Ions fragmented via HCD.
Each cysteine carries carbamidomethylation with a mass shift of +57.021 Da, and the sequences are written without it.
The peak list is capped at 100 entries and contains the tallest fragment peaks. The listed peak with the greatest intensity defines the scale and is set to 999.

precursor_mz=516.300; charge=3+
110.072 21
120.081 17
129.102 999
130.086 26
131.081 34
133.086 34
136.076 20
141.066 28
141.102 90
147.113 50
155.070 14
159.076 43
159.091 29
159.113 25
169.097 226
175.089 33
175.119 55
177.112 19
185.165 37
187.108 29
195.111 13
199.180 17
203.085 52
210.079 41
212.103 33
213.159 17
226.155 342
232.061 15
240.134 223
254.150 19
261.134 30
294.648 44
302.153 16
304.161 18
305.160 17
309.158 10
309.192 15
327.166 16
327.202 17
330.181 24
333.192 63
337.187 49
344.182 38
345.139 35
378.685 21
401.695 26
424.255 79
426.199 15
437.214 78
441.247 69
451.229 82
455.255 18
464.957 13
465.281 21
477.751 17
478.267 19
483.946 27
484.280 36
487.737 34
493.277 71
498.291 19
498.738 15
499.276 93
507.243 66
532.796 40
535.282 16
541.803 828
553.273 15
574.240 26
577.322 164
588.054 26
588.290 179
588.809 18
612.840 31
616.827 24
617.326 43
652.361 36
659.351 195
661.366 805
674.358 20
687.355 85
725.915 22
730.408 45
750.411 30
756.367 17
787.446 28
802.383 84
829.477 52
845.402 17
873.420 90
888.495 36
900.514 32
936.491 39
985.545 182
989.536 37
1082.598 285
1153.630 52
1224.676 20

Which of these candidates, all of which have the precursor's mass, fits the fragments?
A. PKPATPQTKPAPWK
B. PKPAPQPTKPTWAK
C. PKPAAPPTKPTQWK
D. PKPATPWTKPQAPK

PKPAAPPTKPTQWK (C). Totals of matched b and y ions: 9 for A, 7 for B, 17 for C and 9 for D.

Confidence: 90%
Interpreted peaks:
ion	m/z
y1	147.113
y2	333.192
y5	659.351
y5++	330.181
y6	787.446
y7	888.495
y8	985.545
y8++	493.277
y9	1082.598
y9++	541.803
y10	1153.630
y10++	577.322
y11	1224.676
y11++	612.840
y12++	661.366
y12+++	441.247
y13+++	483.946
b2	226.155
b5	465.281
y1-H2O	129.102
y1-NH3	130.086
y9-H2O++	532.796
y12-H2O++	652.361
int(PA-CO)	141.102
int(PA)	169.097
int(PP)	195.111
int(PAA)	240.134
int(PTQ-H2O)	309.158
int(PTK-H2O)	309.192
int(PTQ)	327.166
int(PTK)	327.202
int(PAAP)	337.187
int(PPTK)	424.255
imm W	159.091
y13+++ 13C	484.280